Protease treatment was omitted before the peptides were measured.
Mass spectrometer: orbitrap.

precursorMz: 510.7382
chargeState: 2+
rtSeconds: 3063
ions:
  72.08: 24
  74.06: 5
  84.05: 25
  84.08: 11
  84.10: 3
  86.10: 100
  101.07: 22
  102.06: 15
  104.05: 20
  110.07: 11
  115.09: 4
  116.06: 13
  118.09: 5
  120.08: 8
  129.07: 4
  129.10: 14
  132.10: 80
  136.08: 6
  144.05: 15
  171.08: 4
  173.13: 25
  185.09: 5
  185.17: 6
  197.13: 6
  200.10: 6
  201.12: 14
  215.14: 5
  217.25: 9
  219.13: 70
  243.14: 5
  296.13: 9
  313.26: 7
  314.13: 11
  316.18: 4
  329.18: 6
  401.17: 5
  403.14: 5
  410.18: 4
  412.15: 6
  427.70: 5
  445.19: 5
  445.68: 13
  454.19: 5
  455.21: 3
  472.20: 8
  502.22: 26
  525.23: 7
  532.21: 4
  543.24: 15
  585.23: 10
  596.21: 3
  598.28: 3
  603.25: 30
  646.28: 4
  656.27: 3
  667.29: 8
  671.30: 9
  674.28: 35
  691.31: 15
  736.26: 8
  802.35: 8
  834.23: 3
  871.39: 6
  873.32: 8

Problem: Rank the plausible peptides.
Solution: MPSESAAQSL
Confidence in the match: 99%

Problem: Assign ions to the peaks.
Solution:
- y1, 132.10
- y2, 219.13
- b5, 532.21
- b6, 603.25
- b7, 674.28
- b8, 802.35
- y2-H2O, 201.12
- y3-H2O, 329.18
- b6-H2O, 585.23
- b7-H2O, 656.27
- precursor-NH3++, 502.22
- internal PS, 185.09
- internal AQ, 200.10
- internal PSE-H2O, 296.13
- internal PSE, 314.13
- internal PSES, 401.17
- internal PSESAA, 543.24
- E-H2O immonium, 84.05
- L/I immonium, 86.10
- Q immonium, 101.07
- E immonium, 102.06
- M immonium, 104.05

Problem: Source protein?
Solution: Pleiotropic regulator 1 (PLRG1, O43660), residues 117 to 126.

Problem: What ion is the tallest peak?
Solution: The identity of the m/z 86.10 peak is L/I immonium: the immonium ion of leucine or isoleucine.

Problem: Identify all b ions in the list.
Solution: b5, b6, b7 and b8.

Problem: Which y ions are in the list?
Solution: y1 and y2.